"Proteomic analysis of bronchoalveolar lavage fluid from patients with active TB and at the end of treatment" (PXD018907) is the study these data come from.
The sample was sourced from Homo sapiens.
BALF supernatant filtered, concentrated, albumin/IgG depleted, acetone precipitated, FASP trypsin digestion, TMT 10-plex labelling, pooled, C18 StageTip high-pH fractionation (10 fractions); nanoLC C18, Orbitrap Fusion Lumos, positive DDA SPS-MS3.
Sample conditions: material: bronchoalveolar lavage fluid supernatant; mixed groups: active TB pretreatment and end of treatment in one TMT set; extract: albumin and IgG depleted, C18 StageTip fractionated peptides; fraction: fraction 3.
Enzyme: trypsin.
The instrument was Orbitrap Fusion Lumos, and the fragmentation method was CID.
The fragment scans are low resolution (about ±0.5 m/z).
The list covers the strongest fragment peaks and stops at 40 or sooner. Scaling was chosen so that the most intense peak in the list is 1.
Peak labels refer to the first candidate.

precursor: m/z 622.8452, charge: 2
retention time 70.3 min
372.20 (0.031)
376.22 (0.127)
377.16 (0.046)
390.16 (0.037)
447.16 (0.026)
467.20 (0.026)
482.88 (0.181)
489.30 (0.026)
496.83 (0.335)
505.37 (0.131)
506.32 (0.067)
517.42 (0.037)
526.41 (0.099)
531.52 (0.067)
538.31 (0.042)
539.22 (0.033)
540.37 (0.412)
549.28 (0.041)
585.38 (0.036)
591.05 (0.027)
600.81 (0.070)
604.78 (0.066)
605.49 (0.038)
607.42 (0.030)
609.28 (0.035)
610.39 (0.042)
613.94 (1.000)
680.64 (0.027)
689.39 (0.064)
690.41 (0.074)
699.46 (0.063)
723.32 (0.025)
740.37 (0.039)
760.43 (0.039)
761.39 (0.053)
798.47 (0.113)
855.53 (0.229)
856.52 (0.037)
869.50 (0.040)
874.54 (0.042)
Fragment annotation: precursor-H2O^2 at 613.94 | b8^2 at 540.37 | b7^2 at 496.83 | b6 at 855.53 | b5 at 798.47 | b4 at 699.46 | y8-NH3 at 869.50 | y3 at 390.16 | b6 isotope at 856.52 | b3 at 585.38 | y3-H2O at 372.20 | y4 at 447.16
Interpretation: (+229.16)-EIINVGHSF
How sure: 98%
Matched intensity: 60%; Bond coverage: 6 of 8; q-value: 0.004; Species: Homo sapiens; Specificity: one end was not made by the enzyme